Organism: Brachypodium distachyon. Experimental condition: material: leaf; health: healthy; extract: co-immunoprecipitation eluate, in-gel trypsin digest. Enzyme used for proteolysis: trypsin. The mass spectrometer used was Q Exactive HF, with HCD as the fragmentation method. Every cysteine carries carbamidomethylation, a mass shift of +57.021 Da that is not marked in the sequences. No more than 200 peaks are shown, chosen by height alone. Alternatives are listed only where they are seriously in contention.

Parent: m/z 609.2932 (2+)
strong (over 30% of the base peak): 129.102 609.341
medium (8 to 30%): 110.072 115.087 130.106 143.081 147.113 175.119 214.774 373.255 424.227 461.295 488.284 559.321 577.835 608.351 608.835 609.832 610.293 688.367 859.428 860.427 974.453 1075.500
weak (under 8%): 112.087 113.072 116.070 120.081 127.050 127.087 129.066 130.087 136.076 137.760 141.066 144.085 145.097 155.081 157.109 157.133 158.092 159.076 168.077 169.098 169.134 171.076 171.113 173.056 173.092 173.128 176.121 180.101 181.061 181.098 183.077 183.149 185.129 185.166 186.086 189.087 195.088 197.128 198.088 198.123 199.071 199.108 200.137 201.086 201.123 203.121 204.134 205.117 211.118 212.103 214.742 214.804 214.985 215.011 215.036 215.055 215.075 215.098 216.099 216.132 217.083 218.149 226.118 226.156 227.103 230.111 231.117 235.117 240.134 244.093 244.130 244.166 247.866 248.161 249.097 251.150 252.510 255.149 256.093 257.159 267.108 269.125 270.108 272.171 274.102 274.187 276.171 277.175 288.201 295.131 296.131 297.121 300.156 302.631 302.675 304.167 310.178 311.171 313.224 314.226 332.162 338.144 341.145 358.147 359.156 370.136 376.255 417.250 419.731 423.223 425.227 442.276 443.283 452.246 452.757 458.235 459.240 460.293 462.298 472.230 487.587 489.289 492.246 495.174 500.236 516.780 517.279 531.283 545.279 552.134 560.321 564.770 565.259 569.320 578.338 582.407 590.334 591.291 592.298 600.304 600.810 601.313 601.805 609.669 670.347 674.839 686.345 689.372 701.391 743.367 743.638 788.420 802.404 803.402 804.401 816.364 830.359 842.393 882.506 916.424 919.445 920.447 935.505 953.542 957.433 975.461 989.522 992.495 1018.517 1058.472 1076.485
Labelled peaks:
imm R-NH3 112.087
a2 115.087
b2 143.081
b2 isotope 144.085
y1-H2O 157.109
y1-NH3 158.092
y1 175.119
y1 isotope 176.121
a3 216.132
b3-H2O 226.118
b3 244.130
int. TDG-H2O 256.093
y2-NH3 257.159
int. TDG 274.102
y2 274.187
b4-H2O 341.145
b4 359.156
y3 373.255
y4 488.284
y4 isotope 489.289
y5 559.321
y5 isotope 560.321
y11-H2O++ 564.770
y11-NH3++ 565.259
y6-H2O 670.347
y6 688.367
y6 isotope 689.372
y7 802.404
y7 isotope 803.402
y7 2nd isotope 804.401
y8-NH3 842.393
y8 859.428
y8 isotope 860.427
y9-NH3 957.433
y9 974.453
y9 isotope 975.461
y10-NH3 1058.472
y10 1075.500
Candidates:
1. AATDGNEADVVR	0.99
Modified residues: none
Precursor error: +2.8 ppm
Share of listed intensity explained: 27%
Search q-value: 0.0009
Observed mass: 1216.572 Da